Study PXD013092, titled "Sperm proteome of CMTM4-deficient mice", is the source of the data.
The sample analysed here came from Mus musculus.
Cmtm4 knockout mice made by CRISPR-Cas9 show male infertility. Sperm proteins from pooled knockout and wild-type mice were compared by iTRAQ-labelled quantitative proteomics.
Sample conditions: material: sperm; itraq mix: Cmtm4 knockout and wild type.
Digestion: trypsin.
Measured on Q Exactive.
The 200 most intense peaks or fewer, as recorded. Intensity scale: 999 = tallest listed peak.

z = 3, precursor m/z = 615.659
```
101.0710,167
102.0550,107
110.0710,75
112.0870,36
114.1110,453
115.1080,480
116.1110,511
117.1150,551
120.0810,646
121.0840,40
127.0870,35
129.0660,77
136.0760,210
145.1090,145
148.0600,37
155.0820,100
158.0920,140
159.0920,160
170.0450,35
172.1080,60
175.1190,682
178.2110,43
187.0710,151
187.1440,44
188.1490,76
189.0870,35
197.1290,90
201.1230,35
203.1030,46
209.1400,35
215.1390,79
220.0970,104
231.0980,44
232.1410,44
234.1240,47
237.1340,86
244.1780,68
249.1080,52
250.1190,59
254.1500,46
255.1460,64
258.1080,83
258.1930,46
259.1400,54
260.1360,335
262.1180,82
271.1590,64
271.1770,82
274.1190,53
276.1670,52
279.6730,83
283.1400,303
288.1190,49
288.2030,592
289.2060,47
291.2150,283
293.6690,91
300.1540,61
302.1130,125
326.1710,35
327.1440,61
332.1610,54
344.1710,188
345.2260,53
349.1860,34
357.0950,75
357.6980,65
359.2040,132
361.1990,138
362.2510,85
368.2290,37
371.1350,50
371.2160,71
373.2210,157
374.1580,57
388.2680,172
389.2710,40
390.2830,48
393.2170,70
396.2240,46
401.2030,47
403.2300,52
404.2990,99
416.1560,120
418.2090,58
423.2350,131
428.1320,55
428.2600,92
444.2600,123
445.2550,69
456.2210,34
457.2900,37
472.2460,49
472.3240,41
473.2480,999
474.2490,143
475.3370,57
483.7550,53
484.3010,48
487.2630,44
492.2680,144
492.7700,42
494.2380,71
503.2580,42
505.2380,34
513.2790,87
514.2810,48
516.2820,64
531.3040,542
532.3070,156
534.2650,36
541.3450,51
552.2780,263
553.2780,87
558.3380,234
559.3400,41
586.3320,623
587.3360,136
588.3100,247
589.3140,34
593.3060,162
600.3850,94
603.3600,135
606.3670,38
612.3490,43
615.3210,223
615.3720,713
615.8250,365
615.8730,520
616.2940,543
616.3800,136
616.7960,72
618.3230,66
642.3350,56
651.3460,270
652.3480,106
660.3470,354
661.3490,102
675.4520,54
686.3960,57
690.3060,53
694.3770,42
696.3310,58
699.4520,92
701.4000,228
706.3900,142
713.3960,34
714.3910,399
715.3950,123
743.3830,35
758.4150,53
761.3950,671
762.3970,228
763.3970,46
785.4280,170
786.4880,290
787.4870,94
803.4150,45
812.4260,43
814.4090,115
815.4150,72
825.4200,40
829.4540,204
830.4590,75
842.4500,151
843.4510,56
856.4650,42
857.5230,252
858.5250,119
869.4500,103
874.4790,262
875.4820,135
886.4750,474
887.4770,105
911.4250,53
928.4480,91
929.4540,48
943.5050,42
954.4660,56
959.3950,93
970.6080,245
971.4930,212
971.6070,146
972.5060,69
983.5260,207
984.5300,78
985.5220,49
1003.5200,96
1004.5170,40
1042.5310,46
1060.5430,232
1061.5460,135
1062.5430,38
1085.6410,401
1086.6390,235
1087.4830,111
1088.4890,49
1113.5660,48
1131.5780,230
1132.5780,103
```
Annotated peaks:
- 175.1190: y1
- 361.1990: y2
- 531.3040: y4
- 660.3470: y5
- 761.3950: y6
- 874.4790: y7
- 1003.5200: y8
- 1060.5430: y9
- 1131.5780: y10
- 244.1780: b1
- 359.2040: b2
- 473.2480: b3
- 586.3320: b4
- 714.3910: b5
- 785.4280: b6
- 842.4500: b7
- 971.4930: b8
- 158.0920: y1-NH3
- 344.1710: y2-NH3
- 642.3350: y5-H2O
- 743.3830: y6-H2O
- 856.4650: y7-H2O
- 1042.5310: y9-H2O
- 1113.5660: y10-H2O
- 456.2210: b3-NH3
- 825.4200: b7-NH3
- 954.4660: b8-NH3
- 445.2550: a3
- 558.3380: a4
- 686.3960: a5
- 258.1080: internal AGE
- 288.1190: internal TEG
- 300.1540: internal GEL
- 401.2030: internal GELT
- 101.0710: imm(Q)
- 102.0550: imm(E)
- 112.0870: imm(R-NH3)
- 159.0920: imm(W)
- 145.1090: cleaved tag
- 114.1110: reporter ion
- 115.1080: reporter ion
- 116.1110: reporter ion
- 117.1150: reporter ion
- 474.2490: b3 iso1
- 532.3070: y4 iso1
- 559.3400: a4 iso1
- 587.3360: b4 iso1
- 661.3490: y5 iso1
- 715.3950: b5 iso1
- 762.3970: y6 iso1
- 763.3970: y6 iso2
- 843.4510: b7 iso1
- 875.4820: y7 iso1
- 1004.5170: y8 iso1
- 1061.5460: y9 iso1
- 1062.5430: y9 iso2
- 1132.5780: y10 iso1
Likeliest peptide: (itraq4)-VDNIQAGELTEGIWR, 0.99
PTMs: an iTRAQ 4-plex tag on the N-terminus | Formula: C78[13C]3H129N22[15N]O26 | Intensity explained: 41% | Protein: FACT complex subunit SSRP1 (Ssrp1, Q08943) | Location: 40-54 | Species: Mus musculus | Order taken from the database: G12-I13